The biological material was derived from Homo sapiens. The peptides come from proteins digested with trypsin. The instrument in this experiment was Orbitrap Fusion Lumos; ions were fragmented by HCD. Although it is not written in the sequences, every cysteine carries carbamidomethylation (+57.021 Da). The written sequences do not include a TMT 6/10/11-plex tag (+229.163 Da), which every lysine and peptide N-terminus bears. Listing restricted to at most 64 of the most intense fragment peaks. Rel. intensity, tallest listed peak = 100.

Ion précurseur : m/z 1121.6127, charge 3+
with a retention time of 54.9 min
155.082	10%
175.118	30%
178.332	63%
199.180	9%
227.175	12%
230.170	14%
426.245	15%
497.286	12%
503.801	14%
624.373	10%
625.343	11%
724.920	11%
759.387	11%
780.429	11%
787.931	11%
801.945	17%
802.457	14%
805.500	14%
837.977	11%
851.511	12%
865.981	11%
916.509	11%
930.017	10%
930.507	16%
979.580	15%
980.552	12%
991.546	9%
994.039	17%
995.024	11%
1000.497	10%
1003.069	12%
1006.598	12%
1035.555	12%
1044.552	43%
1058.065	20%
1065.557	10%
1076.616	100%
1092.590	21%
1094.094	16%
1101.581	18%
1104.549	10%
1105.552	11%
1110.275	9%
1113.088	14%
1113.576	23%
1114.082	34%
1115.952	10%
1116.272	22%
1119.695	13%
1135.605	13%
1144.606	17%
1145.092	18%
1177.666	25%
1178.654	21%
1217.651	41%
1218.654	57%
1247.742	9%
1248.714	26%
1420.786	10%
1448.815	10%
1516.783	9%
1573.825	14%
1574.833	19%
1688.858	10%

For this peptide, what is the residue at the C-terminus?
R (arginine).

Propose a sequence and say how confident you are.
QRHELLLGAGSGPGAGQQQATPGALLQAGPPR 99%

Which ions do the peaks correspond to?
mz,ion
1076.616,y11
1114.082,y25-NH3^2+
175.118,y1
1248.714,y13
1177.666,y12
1113.576,y25-H2O^2+
1058.065,b19^2+
994.039,b18^2+
801.945,b14^2+
979.580,y10
426.245,y4
503.801,b6^2+
230.170,intact tag
1135.605,b21-NH3^2+
1119.695,b7
497.286,y5
851.511,y8
227.175,int. LL
1006.598,b6
780.429,b4
865.981,b16^2+
724.920,b12^2+
625.343,y6
930.017,b17^2+
1448.815,b12
1115.952,precursor-NH3^3+
155.082,int. GP
624.373,b9^2+
199.180,int. LL-CO
1247.742,b9

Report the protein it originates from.
U5 small nuclear ribonucleoprotein 40 kDa protein (SNRNP40, Q96DI7), residues 20 to 51.